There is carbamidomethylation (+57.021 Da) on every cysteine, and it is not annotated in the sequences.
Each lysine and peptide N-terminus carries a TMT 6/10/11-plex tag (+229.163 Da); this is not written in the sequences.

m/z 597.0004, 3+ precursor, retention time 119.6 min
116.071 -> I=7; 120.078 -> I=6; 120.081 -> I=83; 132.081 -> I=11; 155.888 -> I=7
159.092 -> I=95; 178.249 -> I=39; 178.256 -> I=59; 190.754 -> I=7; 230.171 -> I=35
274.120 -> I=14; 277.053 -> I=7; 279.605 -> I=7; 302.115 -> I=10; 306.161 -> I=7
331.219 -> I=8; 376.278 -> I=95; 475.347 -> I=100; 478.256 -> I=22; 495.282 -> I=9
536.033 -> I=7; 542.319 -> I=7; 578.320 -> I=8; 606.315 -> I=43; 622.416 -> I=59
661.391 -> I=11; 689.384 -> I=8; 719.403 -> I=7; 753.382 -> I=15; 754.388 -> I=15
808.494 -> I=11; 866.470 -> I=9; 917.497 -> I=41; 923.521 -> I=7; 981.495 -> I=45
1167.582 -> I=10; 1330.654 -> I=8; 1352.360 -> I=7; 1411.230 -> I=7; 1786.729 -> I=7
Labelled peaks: 376.28: y1 +K; 475.35: y2 +V; 622.42: y3 +F; 808.49: y4 +W; 923.52: y5 +D; 331.22: b1 +T; 478.26: b2 +M[Oxidation]; 606.32: b3 +Q; 753.38: b4 +F; 866.47: b5 +L; 981.50: b6 +D; 1167.58: b7 +W; 542.32: b3-CH4SO; 689.38: b4-CH4SO; 917.50: b6-CH4SO; 578.32: a3; 274.12: internal-DW-CO; 302.12: internal-DW; 120.08: immonium F; 159.09: immonium W; 230.17: intact tag
Sequence: TM[Oxidation]QFLDWFVK [very high, 99%]
Mods: oxidation on M2
Molecular formula: C80[13C]8H131N15[15N]2O20S
Monoisotopic mass: 1787.9686 Da
Precursor error: +6.0 ppm
Explained intensity: 76%
Bonds covered: 9 of 9
Protein: Ferritin (Dhaf_2260, B8FST0)
Position in protein: 116-125
Precursor neutral mass: 1787.979 Da
Residues whose order the peaks leave open: none

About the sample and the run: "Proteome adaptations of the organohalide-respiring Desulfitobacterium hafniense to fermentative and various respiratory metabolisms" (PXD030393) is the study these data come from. In terms of species, the sample is from Desulfitobacterium hafniense DCB-2. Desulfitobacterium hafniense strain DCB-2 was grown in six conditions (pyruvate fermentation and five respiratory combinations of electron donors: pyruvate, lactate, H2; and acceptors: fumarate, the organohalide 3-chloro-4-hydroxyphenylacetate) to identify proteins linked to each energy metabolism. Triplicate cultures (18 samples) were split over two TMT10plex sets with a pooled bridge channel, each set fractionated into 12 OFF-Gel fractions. Sample details: strain: DCB-2; material: cells; extract: OFF-Gel peptide fraction; fraction: 06. The enzyme used for digestion was trypsin. Tandem mass spectra were obtained on Orbitrap Fusion Lumos by means of HCD fragmentation.